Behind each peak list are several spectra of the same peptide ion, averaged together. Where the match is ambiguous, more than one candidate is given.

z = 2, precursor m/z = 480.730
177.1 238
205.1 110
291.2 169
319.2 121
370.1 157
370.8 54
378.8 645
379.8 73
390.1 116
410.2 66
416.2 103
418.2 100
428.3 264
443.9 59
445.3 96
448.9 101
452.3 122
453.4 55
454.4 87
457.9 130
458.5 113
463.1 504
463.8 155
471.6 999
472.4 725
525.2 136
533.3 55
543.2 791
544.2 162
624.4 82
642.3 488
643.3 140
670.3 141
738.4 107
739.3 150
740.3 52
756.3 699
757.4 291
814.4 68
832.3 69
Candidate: GFNVDHSGK (prob. 0.99)
Theoretical neutral mass: 959.4461 Da
Backbone bonds with an ion: 7 of 8
Organism: Escherichia coli
Fragment ions:
| m/z | ion |
|---|---|
| 428.3 | y4 |
| 543.2 | y5 |
| 642.3 | y6 |
| 756.3 | y7 |
| 378.8 | y7^2+ |
| 452.3 | y8^2+ |
| 205.1 | b2 |
| 319.2 | b3 |
| 418.2 | b4 |
| 533.3 | b5 |
| 670.3 | b6 |
| 814.4 | b8 |
| 410.2 | y4-H2O |
| 525.2 | y5-H2O |
| 624.4 | y6-H2O |
| 738.4 | y7-H2O |
| 177.1 | a2 |
| 291.2 | y3 or a3 |
| 739.3 | b7-H2O or y7-NH3 |
| 471.6 | precursor-H2O^2+ |
| 544.2 | y5 isotope |
| 643.3 | y6 isotope |

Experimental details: The origin of the sample is Escherichia coli. For these spectra the fragmentation method was CID. MS2 resolution: low (0.5 m/z tolerance).